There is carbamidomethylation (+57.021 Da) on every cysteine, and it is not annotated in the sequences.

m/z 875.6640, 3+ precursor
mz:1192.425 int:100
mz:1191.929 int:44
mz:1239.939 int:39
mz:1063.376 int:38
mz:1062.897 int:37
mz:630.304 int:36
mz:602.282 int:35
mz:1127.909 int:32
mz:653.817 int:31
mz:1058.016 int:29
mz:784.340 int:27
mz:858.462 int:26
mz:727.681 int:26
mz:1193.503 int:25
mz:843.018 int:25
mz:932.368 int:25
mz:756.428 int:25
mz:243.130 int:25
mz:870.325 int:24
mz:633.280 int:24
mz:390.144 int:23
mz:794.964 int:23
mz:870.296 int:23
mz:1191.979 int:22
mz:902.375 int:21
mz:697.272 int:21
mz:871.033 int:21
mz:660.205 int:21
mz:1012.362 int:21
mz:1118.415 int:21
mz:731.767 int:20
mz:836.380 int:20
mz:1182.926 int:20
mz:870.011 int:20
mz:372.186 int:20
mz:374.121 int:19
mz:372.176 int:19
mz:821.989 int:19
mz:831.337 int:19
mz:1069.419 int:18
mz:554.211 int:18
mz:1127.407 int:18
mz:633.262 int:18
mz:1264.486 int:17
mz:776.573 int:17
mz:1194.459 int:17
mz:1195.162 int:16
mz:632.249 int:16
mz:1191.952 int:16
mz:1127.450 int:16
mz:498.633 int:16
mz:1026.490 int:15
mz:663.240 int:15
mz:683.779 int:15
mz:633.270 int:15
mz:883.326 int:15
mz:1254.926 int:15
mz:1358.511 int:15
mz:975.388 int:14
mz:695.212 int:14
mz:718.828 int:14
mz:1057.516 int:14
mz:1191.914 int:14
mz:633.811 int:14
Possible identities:
* LEEETEEDEEEKEQDEDEY(+79.97)K [90%]
Mods: phosphorylation on Y19; Share of listed intensity explained: 33%; Bonds covered: 9 of 19; Species: Homo sapiens; Measured neutral mass: 2623.970 Da
Peaks accounted for:
y18²⁺ 13C 1192.43
y18²⁺ 1191.93
b19²⁺ 1239.94
y16²⁺ 1062.90
y17²⁺ 13C 1127.91
precursor-H3PO4³⁺ 843.02
b2 243.13
y2 390.14
y15²⁺ 1012.36
b18²⁺ 1118.42
y18-H2O²⁺ 1182.93
internal EED 374.12
b3 372.18
y17²⁺ 1127.41
y9²⁺ 632.25
y13²⁺ 883.33
b8 975.39

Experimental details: Taxon: Homo sapiens. Sample details: strain: HEK293T; material: cell lysate; extract: TiO2 phosphopeptide enrichment. The sample was digested using trypsin.